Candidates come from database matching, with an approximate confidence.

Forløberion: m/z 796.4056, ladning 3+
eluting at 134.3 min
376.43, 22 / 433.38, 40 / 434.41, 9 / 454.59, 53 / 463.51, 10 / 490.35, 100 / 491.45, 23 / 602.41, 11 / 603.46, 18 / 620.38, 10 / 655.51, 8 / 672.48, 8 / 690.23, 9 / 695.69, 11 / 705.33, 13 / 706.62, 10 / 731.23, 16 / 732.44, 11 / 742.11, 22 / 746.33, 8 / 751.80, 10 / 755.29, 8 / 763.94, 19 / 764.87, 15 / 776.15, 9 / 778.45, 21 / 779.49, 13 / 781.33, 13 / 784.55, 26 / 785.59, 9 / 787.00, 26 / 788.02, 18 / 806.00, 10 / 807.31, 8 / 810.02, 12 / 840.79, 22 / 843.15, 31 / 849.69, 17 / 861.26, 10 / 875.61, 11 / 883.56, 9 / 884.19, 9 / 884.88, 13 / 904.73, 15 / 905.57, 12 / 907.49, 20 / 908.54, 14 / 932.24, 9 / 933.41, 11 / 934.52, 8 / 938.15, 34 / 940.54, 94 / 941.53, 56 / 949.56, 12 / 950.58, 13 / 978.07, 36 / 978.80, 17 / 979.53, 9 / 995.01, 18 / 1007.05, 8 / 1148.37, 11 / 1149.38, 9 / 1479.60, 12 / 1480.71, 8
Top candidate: (+229.16)-FLEDDPSDPTYTSSLGGK(+229.16)
How sure: 0.90
Runners-up: -
Mods: a TMT 6/10/11-plex tag on the N-terminus and a TMT 6/10/11-plex tag on K18
Chemical formula: C100[13C]8H165N21[15N]2O37
Precursor error: +0.2 ppm
Matched intensity: 33%
Bonds covered: 7 of 17
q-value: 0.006
Measured neutral mass: 2386.195 Da
Order not fixed by the main ion series: F1-D8, P9-Y11, L15-G16
Fragment matches:
ion	m/z
y1	376.43
y2	433.38
y2 M+1	434.41
y3 or b2	490.35
y4	603.46
y10++	620.38
y5-H2O	672.48
b11++	755.29
b12++	806.00
b13++	849.69
b15-H2O++ or y16-H2O++	940.54
y16++ or b15++	949.56
b16++	978.07

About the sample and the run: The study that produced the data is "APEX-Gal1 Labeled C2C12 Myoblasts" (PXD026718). Taxon: Mus musculus. The sample: strain: C2C12; material: myoblast cells; treatment: APEX-galectin-1 proximity labeling; extract: streptavidin enrichment of biotinylated proteins. The proteins were cleaved with trypsin. Fragmentation by CID; spectra measured on Orbitrap Fusion. Fragment m/z values are accurate only to about 0.5.